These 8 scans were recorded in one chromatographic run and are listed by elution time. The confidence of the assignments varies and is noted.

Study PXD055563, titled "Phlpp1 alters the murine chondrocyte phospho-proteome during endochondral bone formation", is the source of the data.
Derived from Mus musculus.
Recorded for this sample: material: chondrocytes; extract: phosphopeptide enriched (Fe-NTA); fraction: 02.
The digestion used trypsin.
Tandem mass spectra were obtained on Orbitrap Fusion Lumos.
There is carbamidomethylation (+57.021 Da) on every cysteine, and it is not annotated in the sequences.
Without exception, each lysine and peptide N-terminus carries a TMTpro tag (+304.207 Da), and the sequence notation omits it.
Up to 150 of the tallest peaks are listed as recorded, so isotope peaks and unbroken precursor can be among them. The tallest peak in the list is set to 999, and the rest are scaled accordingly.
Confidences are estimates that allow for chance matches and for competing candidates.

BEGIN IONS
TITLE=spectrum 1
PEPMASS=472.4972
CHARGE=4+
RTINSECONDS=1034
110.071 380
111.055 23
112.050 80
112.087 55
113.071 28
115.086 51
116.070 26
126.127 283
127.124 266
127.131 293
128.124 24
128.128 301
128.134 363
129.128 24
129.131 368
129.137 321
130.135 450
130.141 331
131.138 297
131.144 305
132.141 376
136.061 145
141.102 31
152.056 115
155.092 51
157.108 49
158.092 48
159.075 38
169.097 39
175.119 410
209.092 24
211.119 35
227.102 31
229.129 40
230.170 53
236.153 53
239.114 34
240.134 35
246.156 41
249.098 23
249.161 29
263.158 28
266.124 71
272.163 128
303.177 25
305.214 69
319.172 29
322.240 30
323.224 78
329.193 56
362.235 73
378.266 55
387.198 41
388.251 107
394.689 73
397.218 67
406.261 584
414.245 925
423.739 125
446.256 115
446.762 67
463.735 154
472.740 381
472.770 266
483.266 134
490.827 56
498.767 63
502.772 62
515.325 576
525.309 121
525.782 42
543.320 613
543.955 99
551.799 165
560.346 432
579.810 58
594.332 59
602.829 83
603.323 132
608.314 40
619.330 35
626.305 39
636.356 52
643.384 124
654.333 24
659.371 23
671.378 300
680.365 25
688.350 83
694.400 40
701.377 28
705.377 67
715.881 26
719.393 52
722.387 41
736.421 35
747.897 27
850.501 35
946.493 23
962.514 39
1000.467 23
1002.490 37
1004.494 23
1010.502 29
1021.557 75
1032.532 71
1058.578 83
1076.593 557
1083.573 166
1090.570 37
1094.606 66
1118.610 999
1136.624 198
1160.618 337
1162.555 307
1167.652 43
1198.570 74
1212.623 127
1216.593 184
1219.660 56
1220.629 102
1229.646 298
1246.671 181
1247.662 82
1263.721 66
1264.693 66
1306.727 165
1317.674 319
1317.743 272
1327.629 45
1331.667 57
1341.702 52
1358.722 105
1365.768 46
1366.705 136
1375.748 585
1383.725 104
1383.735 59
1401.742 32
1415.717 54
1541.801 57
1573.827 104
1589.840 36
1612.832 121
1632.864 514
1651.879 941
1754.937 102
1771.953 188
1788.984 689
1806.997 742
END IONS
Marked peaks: [(110.071, "immonium H"), (112.087, "immonium R-NH3"), (126.127, "reporter ion"), (127.124, "reporter ion"), (127.131, "reporter ion"), (128.124, "reporter ion"), (128.128, "reporter ion"), (128.134, "reporter ion"), (129.128, "reporter ion"), (129.131, "reporter ion"), (129.137, "reporter ion"), (130.135, "reporter ion"), (130.141, "reporter ion"), (131.138, "reporter ion"), (131.144, "reporter ion"), (132.141, "reporter ion"), (157.108, "y1-H2O"), (158.092, "y1-NH3"), (175.119, "y1"), (229.129, "y2-NH3"), (240.134, "internal-PAA"), (246.156, "y2"), (263.158, "b2-H2O²⁺"), (272.163, "b2²⁺"), (305.214, "whole tag"), (378.266, "a1"), (397.218, "y4-NH3"), (406.261, "b1"), (414.245, "y4"), (483.266, "y5-H3PO4"), (515.325, "a2"), (525.309, "b2-H2O"), (543.320, "b2"), (636.356, "internal-PERPR"), (643.384, "a3"), (671.378, "b3"), (736.421, "y7-H3PO4"), (1021.557, "y9-H3PO4"), (1118.610, "y10-H3PO4"), (1216.593, "y10"), (1246.671, "y11-H3PO4"), (1306.727, "b8"), (1327.629, "y11-NH3"), (1375.748, "b9-H3PO4"), (1383.735, "y12-H3PO4")]
Sequence: THQPERPRS[Phospho]PAAR
Certainty: 99%

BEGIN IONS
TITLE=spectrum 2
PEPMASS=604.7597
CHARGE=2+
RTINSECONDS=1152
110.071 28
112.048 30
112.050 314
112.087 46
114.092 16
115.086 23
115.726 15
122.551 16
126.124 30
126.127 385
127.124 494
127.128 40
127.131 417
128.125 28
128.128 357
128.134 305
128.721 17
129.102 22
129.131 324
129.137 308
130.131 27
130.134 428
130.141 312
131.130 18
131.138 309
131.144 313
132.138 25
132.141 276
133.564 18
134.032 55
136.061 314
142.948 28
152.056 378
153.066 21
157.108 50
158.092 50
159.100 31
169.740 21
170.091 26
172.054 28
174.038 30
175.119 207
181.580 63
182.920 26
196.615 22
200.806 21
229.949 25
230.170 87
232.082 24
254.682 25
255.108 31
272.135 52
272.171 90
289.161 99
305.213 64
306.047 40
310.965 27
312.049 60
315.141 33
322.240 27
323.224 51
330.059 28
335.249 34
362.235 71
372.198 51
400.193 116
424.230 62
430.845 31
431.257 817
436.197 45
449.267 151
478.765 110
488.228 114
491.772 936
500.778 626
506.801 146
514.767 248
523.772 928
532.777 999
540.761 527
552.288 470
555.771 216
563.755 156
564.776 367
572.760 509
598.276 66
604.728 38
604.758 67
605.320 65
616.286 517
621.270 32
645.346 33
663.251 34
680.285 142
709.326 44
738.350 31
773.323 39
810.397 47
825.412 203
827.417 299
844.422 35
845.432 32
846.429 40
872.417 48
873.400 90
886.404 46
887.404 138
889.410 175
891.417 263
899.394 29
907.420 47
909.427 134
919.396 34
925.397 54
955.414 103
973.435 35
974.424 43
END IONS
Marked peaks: [(112.087, "immonium R-NH3"), (126.124, "reporter ion"), (126.127, "reporter ion"), (127.124, "reporter ion"), (127.128, "reporter ion"), (127.131, "reporter ion"), (128.125, "reporter ion"), (128.128, "reporter ion"), (128.134, "reporter ion"), (129.131, "reporter ion"), (129.137, "reporter ion"), (130.131, "reporter ion"), (130.134, "reporter ion"), (130.141, "reporter ion"), (131.138, "reporter ion"), (131.144, "reporter ion"), (132.138, "reporter ion"), (132.141, "reporter ion"), (157.108, "y1-H2O"), (158.092, "y1-NH3"), (175.119, "y1"), (272.135, "y2-NH3"), (289.161, "y2"), (305.213, "whole tag"), (362.235, "b1"), (372.198, "y3-CH4SO"), (431.257, "b2-H3PO4"), (436.197, "y3"), (555.771, "p-H3PO4²⁺"), (572.760, "p-CH4SO²⁺"), (604.758, "p²⁺"), (616.286, "y5-CH4SO"), (663.251, "y5-NH3"), (680.285, "y5"), (709.326, "b4-CH4SO"), (773.323, "b4")]
Sequence: GS[Phospho]PM[Oxidation]M[Oxidation]NR
Certainty: 90%

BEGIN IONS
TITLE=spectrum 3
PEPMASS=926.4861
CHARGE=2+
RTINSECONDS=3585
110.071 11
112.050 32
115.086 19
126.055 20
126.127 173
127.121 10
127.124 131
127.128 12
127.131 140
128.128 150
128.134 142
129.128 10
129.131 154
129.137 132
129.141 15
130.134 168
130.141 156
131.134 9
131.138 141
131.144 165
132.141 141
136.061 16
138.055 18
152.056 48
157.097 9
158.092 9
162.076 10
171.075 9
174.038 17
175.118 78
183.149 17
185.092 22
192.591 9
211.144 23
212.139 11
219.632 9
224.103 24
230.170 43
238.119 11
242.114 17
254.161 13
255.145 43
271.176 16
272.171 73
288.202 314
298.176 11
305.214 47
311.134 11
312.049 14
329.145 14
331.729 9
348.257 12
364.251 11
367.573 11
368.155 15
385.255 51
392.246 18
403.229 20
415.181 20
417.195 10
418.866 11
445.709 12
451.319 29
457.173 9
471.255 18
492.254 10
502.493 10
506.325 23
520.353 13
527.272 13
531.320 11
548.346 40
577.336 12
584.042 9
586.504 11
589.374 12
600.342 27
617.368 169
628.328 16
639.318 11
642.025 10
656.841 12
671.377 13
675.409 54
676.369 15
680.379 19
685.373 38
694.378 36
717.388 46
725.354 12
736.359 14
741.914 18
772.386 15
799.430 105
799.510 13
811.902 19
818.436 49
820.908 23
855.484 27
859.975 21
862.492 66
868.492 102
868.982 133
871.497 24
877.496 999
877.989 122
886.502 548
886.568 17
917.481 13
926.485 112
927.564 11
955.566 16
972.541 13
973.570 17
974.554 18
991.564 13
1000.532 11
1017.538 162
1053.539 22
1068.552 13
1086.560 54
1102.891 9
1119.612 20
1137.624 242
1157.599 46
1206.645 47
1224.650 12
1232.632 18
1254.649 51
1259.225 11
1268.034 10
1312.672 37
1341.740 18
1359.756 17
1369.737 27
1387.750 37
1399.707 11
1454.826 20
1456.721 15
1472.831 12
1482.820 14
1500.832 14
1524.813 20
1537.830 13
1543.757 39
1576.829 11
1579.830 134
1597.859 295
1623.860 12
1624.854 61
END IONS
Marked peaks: [(126.127, "reporter ion"), (127.121, "reporter ion"), (127.124, "reporter ion"), (127.128, "reporter ion"), (127.131, "reporter ion"), (128.128, "reporter ion"), (128.134, "reporter ion"), (129.128, "reporter ion"), (129.131, "reporter ion"), (129.137, "reporter ion"), (129.141, "reporter ion"), (130.134, "reporter ion"), (130.141, "reporter ion"), (131.134, "reporter ion"), (131.138, "reporter ion"), (131.144, "reporter ion"), (132.141, "reporter ion"), (158.092, "y1-NH3"), (175.118, "y1"), (254.161, "y2-H2O"), (255.145, "y2-NH3"), (272.171, "y2"), (305.214, "whole tag"), (364.251, "a1"), (385.255, "y3"), (392.246, "b1"), (415.181, "internal-PTSE"), (520.353, "a2"), (527.272, "b6²⁺"), (531.320, "b2-NH3"), (548.346, "b2"), (577.336, "b8-H3PO4²⁺"), (617.368, "b3-H3PO4"), (685.373, "b10-H3PO4²⁺"), (725.354, "b10-H2O²⁺"), (741.914, "b11-H3PO4²⁺"), (799.430, "y7"), (877.496, "p-H3PO4²⁺"), (917.481, "p-H2O²⁺"), (926.485, "p²⁺"), (955.566, "b6-H3PO4"), (1053.539, "b6"), (1119.612, "y10-H2O"), (1137.624, "y10"), (1206.645, "y11-H3PO4"), (1369.737, "b10-H3PO4"), (1482.820, "b11-H3PO4")]
Sequence: SRS[Phospho]PLQPTSEIPR
Certainty: 99%

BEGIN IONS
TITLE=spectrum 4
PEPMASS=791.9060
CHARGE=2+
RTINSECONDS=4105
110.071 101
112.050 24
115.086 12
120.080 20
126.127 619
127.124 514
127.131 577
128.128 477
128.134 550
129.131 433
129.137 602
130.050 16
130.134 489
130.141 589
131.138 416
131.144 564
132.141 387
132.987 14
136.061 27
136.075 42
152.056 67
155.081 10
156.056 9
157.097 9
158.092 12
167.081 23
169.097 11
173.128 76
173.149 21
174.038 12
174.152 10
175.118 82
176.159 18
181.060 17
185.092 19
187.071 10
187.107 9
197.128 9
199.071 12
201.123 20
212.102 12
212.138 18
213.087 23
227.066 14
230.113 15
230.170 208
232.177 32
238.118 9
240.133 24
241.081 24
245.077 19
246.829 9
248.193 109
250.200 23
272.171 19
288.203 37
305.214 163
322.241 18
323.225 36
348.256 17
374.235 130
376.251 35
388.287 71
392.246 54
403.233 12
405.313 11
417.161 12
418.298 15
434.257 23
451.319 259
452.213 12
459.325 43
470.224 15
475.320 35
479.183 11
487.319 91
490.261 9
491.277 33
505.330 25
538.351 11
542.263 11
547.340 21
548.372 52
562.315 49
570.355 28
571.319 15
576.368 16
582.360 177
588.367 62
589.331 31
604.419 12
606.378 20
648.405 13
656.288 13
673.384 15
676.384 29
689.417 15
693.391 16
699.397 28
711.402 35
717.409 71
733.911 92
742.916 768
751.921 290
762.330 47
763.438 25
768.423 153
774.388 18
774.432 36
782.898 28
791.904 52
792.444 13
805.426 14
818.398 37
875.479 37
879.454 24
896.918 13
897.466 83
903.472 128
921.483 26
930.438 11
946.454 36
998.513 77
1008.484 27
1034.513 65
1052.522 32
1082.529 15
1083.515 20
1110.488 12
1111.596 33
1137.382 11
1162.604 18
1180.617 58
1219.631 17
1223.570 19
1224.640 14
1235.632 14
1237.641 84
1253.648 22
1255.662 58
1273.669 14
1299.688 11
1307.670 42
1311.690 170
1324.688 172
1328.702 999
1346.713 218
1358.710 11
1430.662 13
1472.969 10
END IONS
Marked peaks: [(126.127, "reporter ion"), (127.124, "reporter ion"), (127.131, "reporter ion"), (128.128, "reporter ion"), (128.134, "reporter ion"), (129.131, "reporter ion"), (129.137, "reporter ion"), (130.134, "reporter ion"), (130.141, "reporter ion"), (131.138, "reporter ion"), (131.144, "reporter ion"), (132.141, "reporter ion"), (305.214, "whole tag"), (417.161, "internal-TEGE"), (451.319, "y1"), (487.319, "b2-H3PO4"), (582.360, "y2"), (588.367, "b3-H3PO4"), (693.391, "y3-H2O"), (711.402, "y3"), (717.409, "b4-H3PO4"), (742.916, "p-H3PO4²⁺"), (768.423, "y4"), (774.432, "b5-H3PO4"), (782.898, "p-H2O²⁺"), (791.904, "p²⁺"), (879.454, "y5-H2O"), (897.466, "y5"), (903.472, "b6-H3PO4"), (998.513, "y6"), (1034.513, "b7-H3PO4"), (1111.596, "y7")]
Sequence: S[Phospho]LTEGEMK
Certainty: 90%
Alternatives: SLT[Phospho]EGEMK (confidence 10%)
The doubt is over which residue is modified.

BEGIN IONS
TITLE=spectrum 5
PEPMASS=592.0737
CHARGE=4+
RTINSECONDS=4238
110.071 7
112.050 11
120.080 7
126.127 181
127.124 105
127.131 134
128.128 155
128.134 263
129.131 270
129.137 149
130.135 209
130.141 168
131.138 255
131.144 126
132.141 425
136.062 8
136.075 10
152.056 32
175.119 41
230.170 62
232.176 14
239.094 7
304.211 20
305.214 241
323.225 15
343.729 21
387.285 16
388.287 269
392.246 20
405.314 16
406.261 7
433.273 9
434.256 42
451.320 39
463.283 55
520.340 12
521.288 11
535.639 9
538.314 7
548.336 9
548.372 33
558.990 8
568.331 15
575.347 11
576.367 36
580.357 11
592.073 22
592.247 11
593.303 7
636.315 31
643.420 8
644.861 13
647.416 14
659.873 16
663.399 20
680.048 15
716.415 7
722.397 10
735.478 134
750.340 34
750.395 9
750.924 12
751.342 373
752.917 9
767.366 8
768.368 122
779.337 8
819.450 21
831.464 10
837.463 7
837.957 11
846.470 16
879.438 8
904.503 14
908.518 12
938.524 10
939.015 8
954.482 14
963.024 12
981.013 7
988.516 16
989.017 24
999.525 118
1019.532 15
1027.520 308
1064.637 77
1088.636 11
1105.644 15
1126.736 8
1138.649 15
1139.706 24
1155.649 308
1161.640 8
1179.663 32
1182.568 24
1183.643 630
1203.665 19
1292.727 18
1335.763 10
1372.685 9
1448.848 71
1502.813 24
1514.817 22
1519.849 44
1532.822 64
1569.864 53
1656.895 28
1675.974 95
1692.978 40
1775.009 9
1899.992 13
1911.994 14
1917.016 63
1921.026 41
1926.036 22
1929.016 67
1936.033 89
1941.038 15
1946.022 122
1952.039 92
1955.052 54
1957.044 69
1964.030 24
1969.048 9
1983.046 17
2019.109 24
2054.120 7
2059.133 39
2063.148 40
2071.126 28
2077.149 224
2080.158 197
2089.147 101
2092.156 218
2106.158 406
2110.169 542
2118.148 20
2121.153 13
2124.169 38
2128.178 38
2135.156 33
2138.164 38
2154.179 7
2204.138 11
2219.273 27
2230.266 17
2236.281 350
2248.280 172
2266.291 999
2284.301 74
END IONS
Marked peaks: [(126.127, "reporter ion"), (127.124, "reporter ion"), (127.131, "reporter ion"), (128.128, "reporter ion"), (128.134, "reporter ion"), (129.131, "reporter ion"), (129.137, "reporter ion"), (130.135, "reporter ion"), (130.141, "reporter ion"), (131.138, "reporter ion"), (131.144, "reporter ion"), (132.141, "reporter ion"), (175.119, "y1"), (304.211, "y2²⁺"), (305.214, "whole tag"), (392.246, "b1"), (463.283, "b2"), (548.372, "a3"), (576.367, "b3"), (592.073, "p⁴⁺"), (647.416, "y3-NH3"), (659.873, "y9-NH3²⁺"), (663.399, "b4"), (716.415, "y10-NH3²⁺"), (735.478, "y4"), (819.450, "b6-H3PO4"), (846.470, "y13-H3PO4²⁺"), (938.524, "y15-H3PO4²⁺"), (1064.637, "y7"), (1088.636, "b8-H3PO4"), (1179.663, "y8"), (1203.665, "b9-H3PO4"), (1335.763, "y9"), (1448.848, "y10"), (1532.822, "b12-H3PO4")]
Sequence: SALSS[Phospho]SLRDLSEAGKR
Certainty: 50%
Alternatives: SALSSS[Phospho]LRDLSEAGKR (confidence 35%)
The doubt is over which residue is modified.

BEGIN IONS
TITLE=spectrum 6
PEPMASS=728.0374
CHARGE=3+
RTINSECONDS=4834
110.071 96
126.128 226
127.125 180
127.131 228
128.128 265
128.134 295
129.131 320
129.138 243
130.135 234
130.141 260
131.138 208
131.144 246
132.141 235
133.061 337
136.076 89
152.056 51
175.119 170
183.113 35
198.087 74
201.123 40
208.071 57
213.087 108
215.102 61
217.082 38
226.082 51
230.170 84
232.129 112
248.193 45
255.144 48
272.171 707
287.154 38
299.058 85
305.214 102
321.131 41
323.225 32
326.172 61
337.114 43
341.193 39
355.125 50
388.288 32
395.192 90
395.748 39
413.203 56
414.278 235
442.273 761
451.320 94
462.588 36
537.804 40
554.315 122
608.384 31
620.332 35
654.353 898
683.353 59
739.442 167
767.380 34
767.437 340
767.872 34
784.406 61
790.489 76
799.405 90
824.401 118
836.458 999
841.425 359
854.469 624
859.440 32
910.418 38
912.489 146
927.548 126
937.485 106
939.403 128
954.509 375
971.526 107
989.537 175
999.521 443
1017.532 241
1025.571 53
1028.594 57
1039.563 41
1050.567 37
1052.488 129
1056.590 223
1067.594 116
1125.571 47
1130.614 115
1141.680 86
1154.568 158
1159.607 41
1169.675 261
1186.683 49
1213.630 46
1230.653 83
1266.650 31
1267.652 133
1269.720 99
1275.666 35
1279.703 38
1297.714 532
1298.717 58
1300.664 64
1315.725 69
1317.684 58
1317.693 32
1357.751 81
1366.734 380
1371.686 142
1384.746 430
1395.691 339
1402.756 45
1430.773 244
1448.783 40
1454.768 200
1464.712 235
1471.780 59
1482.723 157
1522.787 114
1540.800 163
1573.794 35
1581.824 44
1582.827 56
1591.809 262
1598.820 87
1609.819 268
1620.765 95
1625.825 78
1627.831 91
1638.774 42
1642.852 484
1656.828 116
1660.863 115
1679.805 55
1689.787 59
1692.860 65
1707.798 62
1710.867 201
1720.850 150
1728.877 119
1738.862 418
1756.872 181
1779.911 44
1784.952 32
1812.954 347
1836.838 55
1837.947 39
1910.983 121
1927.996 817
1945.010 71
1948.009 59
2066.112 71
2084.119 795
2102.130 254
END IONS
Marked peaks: [(110.071, "immonium H"), (126.128, "reporter ion"), (127.125, "reporter ion"), (127.131, "reporter ion"), (128.128, "reporter ion"), (128.134, "reporter ion"), (129.131, "reporter ion"), (129.138, "reporter ion"), (130.135, "reporter ion"), (130.141, "reporter ion"), (131.138, "reporter ion"), (131.144, "reporter ion"), (132.141, "reporter ion"), (136.076, "immonium Y"), (175.119, "y1"), (183.113, "internal-IS-H2O"), (201.123, "internal-IS"), (213.087, "internal-PD"), (255.144, "y2-NH3"), (272.171, "y2"), (305.214, "whole tag"), (326.172, "internal-PDI"), (341.193, "y3-H3PO4"), (413.203, "internal-PDIS"), (414.278, "a1"), (442.273, "b1"), (554.315, "y5-H3PO4"), (654.353, "b3"), (683.353, "y6-H3PO4"), (739.442, "a4"), (767.437, "b4"), (784.406, "y7-H3PO4"), (836.458, "b5-H2O"), (841.425, "y8-H3PO4"), (854.469, "b5"), (939.403, "y8"), (954.509, "y9-H3PO4"), (989.537, "a6"), (999.521, "b6-H2O"), (1017.532, "b6"), (1052.488, "y9"), (1067.594, "y10-H3PO4"), (1130.614, "b7"), (1230.653, "y11-H3PO4"), (1317.684, "y12-H3PO4"), (1430.773, "y13-H3PO4"), (1642.852, "y15-H3PO4"), (1812.954, "b14-H3PO4")]
Sequence: HPDISYILGTEGRS[Phospho]PR
Certainty: 99%

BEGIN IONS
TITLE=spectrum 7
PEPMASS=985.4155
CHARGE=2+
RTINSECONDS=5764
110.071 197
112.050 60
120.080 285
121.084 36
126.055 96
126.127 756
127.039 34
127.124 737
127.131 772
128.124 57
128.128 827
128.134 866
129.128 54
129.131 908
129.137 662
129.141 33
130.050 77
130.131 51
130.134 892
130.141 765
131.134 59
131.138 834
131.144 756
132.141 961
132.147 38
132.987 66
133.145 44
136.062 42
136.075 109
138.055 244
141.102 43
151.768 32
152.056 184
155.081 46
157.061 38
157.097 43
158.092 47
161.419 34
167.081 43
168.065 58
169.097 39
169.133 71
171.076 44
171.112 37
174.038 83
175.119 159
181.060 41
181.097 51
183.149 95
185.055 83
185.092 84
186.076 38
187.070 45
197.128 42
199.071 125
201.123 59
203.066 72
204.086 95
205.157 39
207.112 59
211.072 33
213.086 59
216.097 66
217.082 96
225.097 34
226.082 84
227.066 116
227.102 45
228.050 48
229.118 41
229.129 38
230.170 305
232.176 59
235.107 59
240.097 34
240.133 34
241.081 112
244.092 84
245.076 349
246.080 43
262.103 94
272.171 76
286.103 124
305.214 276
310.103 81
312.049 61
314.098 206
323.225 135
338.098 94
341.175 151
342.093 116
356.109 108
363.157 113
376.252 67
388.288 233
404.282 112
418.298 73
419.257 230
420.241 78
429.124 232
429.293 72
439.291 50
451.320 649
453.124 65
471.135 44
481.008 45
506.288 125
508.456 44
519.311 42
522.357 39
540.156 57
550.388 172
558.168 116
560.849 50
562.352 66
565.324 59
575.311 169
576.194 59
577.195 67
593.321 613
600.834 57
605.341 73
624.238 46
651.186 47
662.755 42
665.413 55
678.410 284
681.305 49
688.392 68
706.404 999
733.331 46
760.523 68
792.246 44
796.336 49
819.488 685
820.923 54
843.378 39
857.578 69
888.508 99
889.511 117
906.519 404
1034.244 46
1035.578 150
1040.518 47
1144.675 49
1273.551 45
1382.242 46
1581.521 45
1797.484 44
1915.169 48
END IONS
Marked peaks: [(120.080, "immonium F"), (121.084, "immonium F isotope"), (126.127, "reporter ion"), (127.124, "reporter ion"), (127.131, "reporter ion"), (128.124, "reporter ion"), (128.128, "reporter ion"), (128.134, "reporter ion"), (129.128, "reporter ion"), (129.131, "reporter ion"), (129.137, "reporter ion"), (129.141, "reporter ion"), (130.050, "y1-H2O"), (130.131, "reporter ion"), (130.134, "reporter ion"), (130.141, "reporter ion"), (131.134, "reporter ion"), (131.138, "reporter ion"), (131.144, "reporter ion"), (132.141, "reporter ion"), (132.147, "reporter ion"), (133.145, "reporter ion"), (244.092, "y2-H2O"), (245.076, "y2-NH3"), (246.080, "y2-NH3 isotope"), (262.103, "y2"), (305.214, "whole tag"), (419.257, "b1"), (506.288, "b2"), (565.324, "a3"), (575.311, "b3-H2O"), (593.321, "b3"), (678.410, "a4"), (688.392, "b4-H2O"), (706.404, "b4"), (819.488, "b5"), (888.508, "b6-H2O"), (906.519, "b6"), (1035.578, "b7-H2O")]
Sequence: NSSLLSFDS[Phospho]EDENE
Certainty: 95%

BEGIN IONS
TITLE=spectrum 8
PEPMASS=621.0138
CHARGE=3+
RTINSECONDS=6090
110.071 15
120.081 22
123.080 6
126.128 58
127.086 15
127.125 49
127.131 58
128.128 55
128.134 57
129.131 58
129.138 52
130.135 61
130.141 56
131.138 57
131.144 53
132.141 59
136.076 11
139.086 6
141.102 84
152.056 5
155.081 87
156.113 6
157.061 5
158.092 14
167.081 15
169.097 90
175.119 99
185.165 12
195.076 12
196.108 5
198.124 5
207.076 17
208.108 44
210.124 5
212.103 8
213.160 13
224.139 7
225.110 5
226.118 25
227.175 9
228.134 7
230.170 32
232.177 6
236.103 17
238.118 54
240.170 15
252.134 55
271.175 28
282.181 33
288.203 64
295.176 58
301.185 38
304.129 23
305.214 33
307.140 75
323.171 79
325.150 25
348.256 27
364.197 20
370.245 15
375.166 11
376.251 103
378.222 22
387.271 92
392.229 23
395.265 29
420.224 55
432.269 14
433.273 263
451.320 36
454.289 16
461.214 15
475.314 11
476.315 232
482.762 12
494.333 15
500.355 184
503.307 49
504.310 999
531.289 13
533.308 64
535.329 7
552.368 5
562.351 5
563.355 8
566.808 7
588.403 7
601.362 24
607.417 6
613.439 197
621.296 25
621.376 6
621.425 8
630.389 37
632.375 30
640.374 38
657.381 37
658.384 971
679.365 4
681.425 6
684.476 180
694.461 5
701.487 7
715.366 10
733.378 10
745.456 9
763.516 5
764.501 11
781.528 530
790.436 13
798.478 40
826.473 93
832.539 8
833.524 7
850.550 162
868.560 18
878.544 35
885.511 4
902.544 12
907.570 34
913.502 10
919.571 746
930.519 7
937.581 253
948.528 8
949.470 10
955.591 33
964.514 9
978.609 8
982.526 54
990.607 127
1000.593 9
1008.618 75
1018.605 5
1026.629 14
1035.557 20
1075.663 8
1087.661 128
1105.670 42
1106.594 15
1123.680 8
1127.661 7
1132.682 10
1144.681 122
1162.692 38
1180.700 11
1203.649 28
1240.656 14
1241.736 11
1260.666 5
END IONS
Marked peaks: [(126.128, "reporter ion"), (127.086, "internal-PG-CO"), (127.125, "reporter ion"), (127.131, "reporter ion"), (128.128, "reporter ion"), (128.134, "reporter ion"), (129.131, "reporter ion"), (129.138, "reporter ion"), (130.135, "reporter ion"), (130.141, "reporter ion"), (131.138, "reporter ion"), (131.144, "reporter ion"), (132.141, "reporter ion"), (141.102, "internal-AP-CO"), (155.081, "internal-PG"), (158.092, "y1-NH3"), (169.097, "internal-AP"), (175.119, "y1"), (185.165, "internal-LV-CO"), (213.160, "internal-LV"), (226.118, "internal-GAP"), (227.175, "internal-LL"), (252.134, "internal-PGP"), (271.175, "y2-NH3"), (282.181, "internal-PAL"), (288.203, "y2"), (305.214, "whole tag"), (323.171, "internal-APGP"), (348.256, "a1"), (370.245, "y3-NH3"), (376.251, "b1"), (387.271, "y3"), (395.265, "internal-PALL"), (433.273, "b2"), (476.315, "a3"), (494.333, "internal-PALLV"), (500.355, "y4"), (504.310, "b3"), (601.362, "b4"), (607.417, "internal-PALLVL"), (613.439, "y5"), (630.389, "a5"), (640.374, "b5-H2O"), (658.384, "b5"), (679.365, "y13²⁺"), (684.476, "y6"), (764.501, "y7-NH3"), (781.528, "y7"), (798.478, "a7"), (826.473, "b7"), (850.550, "y8-H3PO4"), (885.511, "a8"), (913.502, "b8"), (930.519, "y8-H2O"), (937.581, "y9-H3PO4"), (948.528, "y8"), (982.526, "b9-H3PO4"), (1008.618, "y10-H3PO4"), (1035.557, "y9"), (1105.670, "y11-H3PO4"), (1106.594, "y10"), (1162.692, "y12-H3PO4"), (1203.649, "y11"), (1260.666, "y12")]
Sequence: AGAPGPASS[Phospho]PALLVLR
Certainty: 70%
Alternatives: AGAPGPAS[Phospho]SPALLVLR (confidence 25%)
The doubt is over which residue is modified.